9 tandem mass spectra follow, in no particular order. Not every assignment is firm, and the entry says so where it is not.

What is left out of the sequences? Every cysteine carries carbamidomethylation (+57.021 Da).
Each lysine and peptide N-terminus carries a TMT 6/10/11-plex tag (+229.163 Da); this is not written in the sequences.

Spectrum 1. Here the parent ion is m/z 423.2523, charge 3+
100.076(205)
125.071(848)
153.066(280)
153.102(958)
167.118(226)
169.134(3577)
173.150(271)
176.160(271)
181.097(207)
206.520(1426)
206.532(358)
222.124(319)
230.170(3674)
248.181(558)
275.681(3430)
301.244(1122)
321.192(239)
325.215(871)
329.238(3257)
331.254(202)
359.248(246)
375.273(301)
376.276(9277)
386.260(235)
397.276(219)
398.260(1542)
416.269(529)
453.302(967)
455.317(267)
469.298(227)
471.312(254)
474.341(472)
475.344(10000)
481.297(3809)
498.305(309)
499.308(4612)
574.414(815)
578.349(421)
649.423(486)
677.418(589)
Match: VST[+79.9663]PVVK (very likely, 90%); alternatively VS[+79.9663]TPVVK (long shot, 5%)
Mods: phosphorylation on T3 | Monoisotopic mass: 1266.7354 Da | Cleavages seen: 5 of 6 | Species: Homo sapiens | Neutral mass: 1266.735 Da | Stretches of unproven order: T3-P4
Identified fragments, assuming the first: [(230.170, "intact tag"), (301.244, "a1"), (329.238, "b1"), (359.248, "y1-NH3"), (376.276, "y1"), (398.260, "b2-H2O"), (416.269, "b2"), (475.344, "y2"), (499.308, "b3-H3PO4"), (574.414, "y3")]

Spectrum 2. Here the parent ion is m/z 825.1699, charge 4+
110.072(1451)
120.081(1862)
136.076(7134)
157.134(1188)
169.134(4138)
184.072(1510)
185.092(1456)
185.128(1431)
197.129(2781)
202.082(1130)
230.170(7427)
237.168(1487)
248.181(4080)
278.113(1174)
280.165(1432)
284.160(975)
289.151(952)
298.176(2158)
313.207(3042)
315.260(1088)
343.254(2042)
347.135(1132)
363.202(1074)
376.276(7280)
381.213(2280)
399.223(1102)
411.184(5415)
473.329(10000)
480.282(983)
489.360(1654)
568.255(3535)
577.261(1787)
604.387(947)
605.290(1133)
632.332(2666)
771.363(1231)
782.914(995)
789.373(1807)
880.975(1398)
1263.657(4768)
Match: no confident match
Neutral mass: 3296.650 Da

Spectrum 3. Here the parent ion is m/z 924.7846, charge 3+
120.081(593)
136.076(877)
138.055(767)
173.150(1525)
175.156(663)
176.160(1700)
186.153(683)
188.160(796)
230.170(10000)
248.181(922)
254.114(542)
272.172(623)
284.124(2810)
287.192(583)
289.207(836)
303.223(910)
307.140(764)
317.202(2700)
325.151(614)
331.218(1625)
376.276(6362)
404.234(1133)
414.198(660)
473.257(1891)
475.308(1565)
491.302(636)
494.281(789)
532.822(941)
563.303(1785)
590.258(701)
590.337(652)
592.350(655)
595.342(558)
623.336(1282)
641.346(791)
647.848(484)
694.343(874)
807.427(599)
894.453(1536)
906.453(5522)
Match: none found
Neutral mass: 2771.332 Da

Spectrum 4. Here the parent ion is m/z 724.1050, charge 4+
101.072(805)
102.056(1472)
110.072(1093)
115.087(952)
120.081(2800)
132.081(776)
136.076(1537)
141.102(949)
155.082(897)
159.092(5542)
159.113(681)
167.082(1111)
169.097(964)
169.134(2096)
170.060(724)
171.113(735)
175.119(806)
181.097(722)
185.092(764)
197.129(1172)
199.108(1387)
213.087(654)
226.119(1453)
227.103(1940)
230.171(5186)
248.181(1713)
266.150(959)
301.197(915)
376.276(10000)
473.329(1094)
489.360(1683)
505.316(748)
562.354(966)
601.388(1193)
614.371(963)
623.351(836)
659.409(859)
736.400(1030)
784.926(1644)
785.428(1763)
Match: no reliable match
Neutral mass: 2892.391 Da

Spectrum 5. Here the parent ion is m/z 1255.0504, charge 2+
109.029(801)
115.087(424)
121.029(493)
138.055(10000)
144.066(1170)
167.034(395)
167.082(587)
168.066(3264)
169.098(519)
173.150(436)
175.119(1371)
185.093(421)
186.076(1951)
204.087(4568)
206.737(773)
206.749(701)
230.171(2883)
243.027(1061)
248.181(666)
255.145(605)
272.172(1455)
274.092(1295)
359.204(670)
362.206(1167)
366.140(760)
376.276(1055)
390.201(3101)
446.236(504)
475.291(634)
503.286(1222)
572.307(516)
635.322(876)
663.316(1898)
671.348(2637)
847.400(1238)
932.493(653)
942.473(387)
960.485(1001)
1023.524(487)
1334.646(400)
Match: no confident match
Neutral mass: 2508.086 Da

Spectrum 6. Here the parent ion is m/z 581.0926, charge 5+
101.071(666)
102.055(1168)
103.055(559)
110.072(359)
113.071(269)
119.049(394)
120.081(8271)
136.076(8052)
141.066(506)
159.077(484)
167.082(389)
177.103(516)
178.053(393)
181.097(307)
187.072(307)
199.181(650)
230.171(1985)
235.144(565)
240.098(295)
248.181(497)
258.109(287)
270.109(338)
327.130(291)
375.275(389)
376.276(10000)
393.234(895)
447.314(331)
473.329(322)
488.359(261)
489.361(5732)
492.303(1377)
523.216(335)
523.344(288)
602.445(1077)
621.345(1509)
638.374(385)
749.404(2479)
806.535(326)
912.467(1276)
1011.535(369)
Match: not identified
Neutral mass: 2900.427 Da

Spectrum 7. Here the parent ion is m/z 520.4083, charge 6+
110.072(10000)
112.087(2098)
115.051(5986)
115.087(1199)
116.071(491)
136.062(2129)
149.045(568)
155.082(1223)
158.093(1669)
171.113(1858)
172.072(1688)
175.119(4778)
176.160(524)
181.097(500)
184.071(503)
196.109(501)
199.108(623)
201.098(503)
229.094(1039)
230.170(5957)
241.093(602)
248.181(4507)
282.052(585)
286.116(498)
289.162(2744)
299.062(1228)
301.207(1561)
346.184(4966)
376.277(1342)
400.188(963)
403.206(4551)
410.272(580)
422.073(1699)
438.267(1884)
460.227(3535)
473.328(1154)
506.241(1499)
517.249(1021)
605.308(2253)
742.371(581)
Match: not identified
Neutral mass: 3116.406 Da

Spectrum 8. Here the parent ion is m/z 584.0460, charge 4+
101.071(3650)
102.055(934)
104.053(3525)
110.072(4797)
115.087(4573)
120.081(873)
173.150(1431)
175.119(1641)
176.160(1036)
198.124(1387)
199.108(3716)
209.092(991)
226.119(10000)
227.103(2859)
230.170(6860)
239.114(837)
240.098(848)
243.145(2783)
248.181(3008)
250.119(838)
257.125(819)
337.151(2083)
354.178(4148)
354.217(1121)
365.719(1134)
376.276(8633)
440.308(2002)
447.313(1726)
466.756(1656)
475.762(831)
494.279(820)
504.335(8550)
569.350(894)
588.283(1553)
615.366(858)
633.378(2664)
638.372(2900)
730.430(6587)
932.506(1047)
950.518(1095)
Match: PLES[+79.9663]PGGTMAPQQPEGAK (near certain, 98%)
Mods: phosphorylation on S4 | Monoisotopic mass: 2332.1540 Da | Cleavages seen: 7 of 17 | Species: Homo sapiens | Neutral mass: 2332.155 Da | Stretches of unproven order: P1-L2, S4-Q13
Identified fragments: [(101.071, "Imm-Q"), (102.055, "Imm-E"), (104.053, "Imm-M"), (230.170, "intact tag"), (354.178, "int(PQQ)"), (365.719, "y5++"), (376.276, "y1"), (440.308, "b2"), (447.313, "y2"), (504.335, "y3"), (569.350, "b3"), (615.366, "y4-H2O"), (633.378, "y4"), (638.372, "b4-H3PO4"), (730.430, "y5"), (950.518, "b8-H3PO4")]

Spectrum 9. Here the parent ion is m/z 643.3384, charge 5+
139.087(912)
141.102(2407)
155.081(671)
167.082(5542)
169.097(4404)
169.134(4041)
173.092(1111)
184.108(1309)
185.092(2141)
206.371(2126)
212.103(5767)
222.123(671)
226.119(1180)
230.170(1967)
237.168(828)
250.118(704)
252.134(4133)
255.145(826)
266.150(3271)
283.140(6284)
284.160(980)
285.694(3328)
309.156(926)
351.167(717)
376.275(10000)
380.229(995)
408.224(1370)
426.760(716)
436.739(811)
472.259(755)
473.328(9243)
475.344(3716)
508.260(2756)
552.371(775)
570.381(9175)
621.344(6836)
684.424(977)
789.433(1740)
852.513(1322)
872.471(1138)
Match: none found
Neutral mass: 3211.656 Da

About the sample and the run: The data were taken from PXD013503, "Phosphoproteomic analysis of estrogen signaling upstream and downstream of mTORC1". This sample is of Homo sapiens origin. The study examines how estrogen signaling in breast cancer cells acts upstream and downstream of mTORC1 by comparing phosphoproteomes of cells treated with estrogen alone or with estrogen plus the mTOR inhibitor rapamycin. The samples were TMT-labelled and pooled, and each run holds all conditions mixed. Measurements were performed with Q Exactive as the instrument.